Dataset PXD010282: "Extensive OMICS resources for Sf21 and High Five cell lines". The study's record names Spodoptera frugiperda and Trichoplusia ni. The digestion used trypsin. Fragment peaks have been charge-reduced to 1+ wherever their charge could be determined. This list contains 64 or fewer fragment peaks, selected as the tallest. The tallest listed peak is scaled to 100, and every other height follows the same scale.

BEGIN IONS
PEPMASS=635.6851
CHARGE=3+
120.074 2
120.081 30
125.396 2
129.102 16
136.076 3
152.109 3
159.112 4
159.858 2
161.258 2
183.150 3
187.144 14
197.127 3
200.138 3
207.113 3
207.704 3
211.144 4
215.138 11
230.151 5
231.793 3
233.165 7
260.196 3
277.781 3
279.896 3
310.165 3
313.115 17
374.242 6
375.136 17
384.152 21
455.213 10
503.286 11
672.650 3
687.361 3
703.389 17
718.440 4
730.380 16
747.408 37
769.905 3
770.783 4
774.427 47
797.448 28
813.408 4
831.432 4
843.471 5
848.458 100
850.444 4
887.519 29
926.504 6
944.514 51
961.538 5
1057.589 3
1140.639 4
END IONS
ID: LTKPLN[+0.9840]EFITIMENLK
Reliability: fairly high, 90%
PTMs: deamidation on N6
Elemental formula: C87H145N19O26S
Precursor mass error: +0.3 ppm
Bond coverage: 8 of 15
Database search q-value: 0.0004
Protein: Persulfide dioxygenase ETHE1, mitochondrial (LOC113495810, A0A7E5VQF9)
Location: 231-246
Taxon: Trichoplusia ni
Neutral mass: 1904.033 Da
Residues the ladder does not order: L1-T2, K3-E7, I11-M12, L15-K16
Peak identities: 260.20 is y2, 374.24 is y3, 503.29 is y4, 747.41 is y6, 848.46 is y7, 961.54 is y8, 215.14 is b2, 797.45 is b7, 944.51 is b8, 1057.59 is b9, 129.10 is y1-H2O, 730.38 is y6-NH3, 831.43 is y7-NH3, 197.13 is b2-H2O, 926.50 is b8-H2O, 1140.64 is b10-H2O, 187.14 is a2, 183.15 is int(PL-CO), 211.14 is int(PL), 230.15 is int(TK), 375.14 is int(MEN), 455.21 is int(PLN[+0.9840]E), 120.08 is immonium F